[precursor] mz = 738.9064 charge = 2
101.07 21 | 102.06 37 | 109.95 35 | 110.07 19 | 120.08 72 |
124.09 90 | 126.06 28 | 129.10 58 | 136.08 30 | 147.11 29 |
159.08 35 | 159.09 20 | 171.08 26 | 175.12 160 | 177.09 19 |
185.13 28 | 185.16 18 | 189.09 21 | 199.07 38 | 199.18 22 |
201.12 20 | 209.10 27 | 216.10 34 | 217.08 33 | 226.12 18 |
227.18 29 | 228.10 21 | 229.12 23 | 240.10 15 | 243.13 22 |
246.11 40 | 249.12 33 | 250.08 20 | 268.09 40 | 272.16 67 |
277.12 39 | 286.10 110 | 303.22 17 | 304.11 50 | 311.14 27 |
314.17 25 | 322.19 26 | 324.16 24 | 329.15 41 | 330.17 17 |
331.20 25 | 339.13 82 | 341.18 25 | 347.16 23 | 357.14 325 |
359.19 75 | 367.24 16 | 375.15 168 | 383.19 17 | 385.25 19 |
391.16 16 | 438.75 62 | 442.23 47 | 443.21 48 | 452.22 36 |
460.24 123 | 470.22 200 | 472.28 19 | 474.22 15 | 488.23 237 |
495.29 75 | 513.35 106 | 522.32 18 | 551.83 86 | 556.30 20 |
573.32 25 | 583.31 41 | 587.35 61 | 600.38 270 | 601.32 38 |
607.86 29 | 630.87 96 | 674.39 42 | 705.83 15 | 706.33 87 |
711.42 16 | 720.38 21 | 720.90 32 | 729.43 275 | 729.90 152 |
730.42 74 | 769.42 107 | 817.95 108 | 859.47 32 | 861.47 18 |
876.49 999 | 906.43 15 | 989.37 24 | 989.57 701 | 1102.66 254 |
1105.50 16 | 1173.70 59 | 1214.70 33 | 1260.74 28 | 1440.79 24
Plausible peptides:
#1 ESSALIFESPIKR | 99%
Mass error: -0.1 ppm
Intensity explained: 76%
Cleavages seen: 11 of 12
Residues whose order the peaks leave open: P10-I11
Fragment matches:
175.12: y(1)
303.22: y(2)
513.35: y(4)
600.38: y(5)
729.43: y(6)
876.49: y(7)
438.75: y(7)++
989.57: y(8)
495.29: y(8)++
1102.66: y(9)
551.83: y(9)++
1173.70: y(10)
587.35: y(10)++
1260.74: y(11)
630.87: y(11)++
674.39: y(12)++
217.08: b(2)
304.11: b(3)
375.15: b(4)
488.23: b(5)
601.32: b(6)
711.42: y(6)-H2O
859.47: y(7)-NH3
199.07: b(2)-H2O
286.10: b(3)-H2O
357.14: b(4)-H2O
470.22: b(5)-H2O
583.31: b(6)-H2O
102.06: a(1)
189.09: a(2)
347.16: a(4)
460.24: a(5)
573.32: a(6)
729.90: prec-H2O++
159.08: internal SA
185.13: internal AL
199.18: internal LI-CO
227.18: internal LI
228.10: internal SSA-H2O
246.11: internal SSA
249.12: internal FE-CO
272.16: internal SAL
277.12: internal FE
359.19: internal SSAL
385.25: internal SALI
120.08: immonium F

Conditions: This sample is of Marchantia polymorpha origin. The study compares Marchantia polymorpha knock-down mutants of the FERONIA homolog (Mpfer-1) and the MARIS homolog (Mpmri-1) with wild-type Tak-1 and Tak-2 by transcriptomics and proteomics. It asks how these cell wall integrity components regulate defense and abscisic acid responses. Sample details: run type: fraction series; material: thallus with rhizoids; pooled conditions: Tak-1, Tak-2, Mpfer-1, Mpmri-1; extract: strong cation exchange fractionation; fraction: SCX fraction 8. Proteins were proteolysed with trypsin. Mass spectrometer Q Exactive Plus, fragmentation HCD.